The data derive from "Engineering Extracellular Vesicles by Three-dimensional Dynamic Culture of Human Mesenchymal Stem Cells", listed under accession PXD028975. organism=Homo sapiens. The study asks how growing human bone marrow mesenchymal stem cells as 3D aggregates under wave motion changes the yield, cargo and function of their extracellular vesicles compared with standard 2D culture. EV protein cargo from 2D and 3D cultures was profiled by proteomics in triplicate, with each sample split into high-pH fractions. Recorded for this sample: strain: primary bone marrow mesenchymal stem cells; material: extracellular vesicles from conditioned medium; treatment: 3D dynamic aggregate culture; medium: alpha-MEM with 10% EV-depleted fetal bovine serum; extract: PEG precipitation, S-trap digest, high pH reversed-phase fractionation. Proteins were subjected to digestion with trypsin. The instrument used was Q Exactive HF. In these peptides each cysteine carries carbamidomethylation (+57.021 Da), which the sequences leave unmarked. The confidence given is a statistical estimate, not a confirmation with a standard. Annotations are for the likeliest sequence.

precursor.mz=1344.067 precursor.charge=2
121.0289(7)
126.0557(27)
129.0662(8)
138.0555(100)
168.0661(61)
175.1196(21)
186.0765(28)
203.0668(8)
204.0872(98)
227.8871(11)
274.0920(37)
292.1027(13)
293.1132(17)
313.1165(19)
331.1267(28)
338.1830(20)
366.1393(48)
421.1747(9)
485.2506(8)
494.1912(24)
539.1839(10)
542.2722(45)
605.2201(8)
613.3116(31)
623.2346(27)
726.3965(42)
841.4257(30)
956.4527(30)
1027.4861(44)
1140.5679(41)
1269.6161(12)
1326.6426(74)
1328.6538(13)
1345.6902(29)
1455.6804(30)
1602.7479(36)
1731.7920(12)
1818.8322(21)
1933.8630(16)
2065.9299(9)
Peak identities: 1326.6426 y12 | 542.2722 y4 | 1027.4861 y9 | 726.3965 y6 | 1140.5679 y10 | 1602.7479 y14 | 613.3116 y5 | 841.4257 y7 | 956.4527 y8 | 1455.6804 y13 | 331.1267 b3 | 623.2346 b5 | 494.1912 b4 | 175.1196 y1 | 1818.8322 y16 | 338.1830 y2 | 313.1165 b3-H2O | 293.1132 internal YE | 1933.8630 y17 | 1269.6161 y11 | 1731.7920 y15 | 539.1839 internal YEMD | 421.1747 internal QYE | 203.0668 b2 | 129.0662 internal AG | 605.2201 b5-H2O | 485.2506 y3
Match: DSQYEMDSEFEGELADDLAGFYR
Certainty: very strong, 99%
From protein: Aminopeptidase N (ANPEP, P15144) | Protein's organism: Homo sapiens | Precursor neutral mass: 2686.119 Da | Residues whose order the peaks leave open: D1-S2